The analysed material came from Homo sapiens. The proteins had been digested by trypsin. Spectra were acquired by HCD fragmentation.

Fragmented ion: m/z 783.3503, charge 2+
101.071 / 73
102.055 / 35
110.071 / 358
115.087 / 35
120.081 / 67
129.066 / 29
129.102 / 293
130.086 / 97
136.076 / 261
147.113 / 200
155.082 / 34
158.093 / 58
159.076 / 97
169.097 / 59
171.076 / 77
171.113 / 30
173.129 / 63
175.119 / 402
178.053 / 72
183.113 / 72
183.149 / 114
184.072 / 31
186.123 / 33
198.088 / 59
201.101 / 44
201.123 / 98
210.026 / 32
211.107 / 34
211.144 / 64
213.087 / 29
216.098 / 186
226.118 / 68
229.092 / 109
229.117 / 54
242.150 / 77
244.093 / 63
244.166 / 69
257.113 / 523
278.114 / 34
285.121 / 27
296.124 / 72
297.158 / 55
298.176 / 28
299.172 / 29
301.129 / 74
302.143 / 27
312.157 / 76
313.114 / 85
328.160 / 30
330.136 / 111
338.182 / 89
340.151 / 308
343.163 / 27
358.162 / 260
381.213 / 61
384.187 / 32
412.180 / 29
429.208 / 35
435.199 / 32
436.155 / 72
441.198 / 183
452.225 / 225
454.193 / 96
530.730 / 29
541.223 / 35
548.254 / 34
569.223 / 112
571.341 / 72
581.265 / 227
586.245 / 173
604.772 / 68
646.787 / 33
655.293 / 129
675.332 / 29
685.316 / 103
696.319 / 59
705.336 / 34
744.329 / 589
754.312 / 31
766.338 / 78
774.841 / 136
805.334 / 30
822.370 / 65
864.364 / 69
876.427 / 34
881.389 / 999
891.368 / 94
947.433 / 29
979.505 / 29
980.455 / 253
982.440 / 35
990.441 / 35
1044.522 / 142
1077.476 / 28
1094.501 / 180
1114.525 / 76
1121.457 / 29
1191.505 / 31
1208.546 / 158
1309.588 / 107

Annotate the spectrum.
m/z 102.055: imm(E)
m/z 110.071: imm(H)
m/z 136.076: imm(Y)
m/z 158.093: y1-NH3+
m/z 173.129: int VT-CO
m/z 175.119: y1+
m/z 183.113: int VT-H2O
m/z 198.088: int TN-H2O
m/z 201.123: int VT
m/z 216.098: int TN
m/z 229.092: int NN
m/z 229.117: a2+
m/z 244.093: int EN
m/z 257.113: b2+
m/z 278.114: int NY
m/z 301.129: int HY
m/z 328.160: int NNV
m/z 338.182: y2+
m/z 340.151: b3-H2O+
m/z 358.162: b3+
m/z 429.208: int VTNN
m/z 435.199: y3-NH3+
m/z 441.198: y6++
m/z 452.225: y3+
m/z 454.193: b4-H2O+
m/z 569.223: b5-NH3+
m/z 581.265: y4+
m/z 586.245: b5+
m/z 604.772: y9++
m/z 646.787: y10-NH3++
m/z 655.293: y10++
m/z 685.316: b6+
m/z 696.319: y11-NH3++
m/z 744.329: y5+
m/z 774.841: parent-NH3++
m/z 822.370: b7+
m/z 864.364: y6-NH3+
m/z 881.389: y6+
m/z 980.455: y7+
m/z 1077.476: y8-NH3+
m/z 1094.501: y8+
m/z 1191.505: y9-NH3+
m/z 1208.546: y9+
m/z 1309.588: y10+

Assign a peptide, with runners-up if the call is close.
[+42.0106]-DVTNNVHYENYR 0.99

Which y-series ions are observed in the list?
y1, y2, y3, y4, y5, y6, y7, y8, y9 and y10.

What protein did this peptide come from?
Septin-7 (SEPTIN7, Q16181), residues 299 to 310.

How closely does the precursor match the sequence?
The mass error is -2.9 ppm, as the calculated m/z is 783.3526.

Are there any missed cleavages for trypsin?
Count: 0.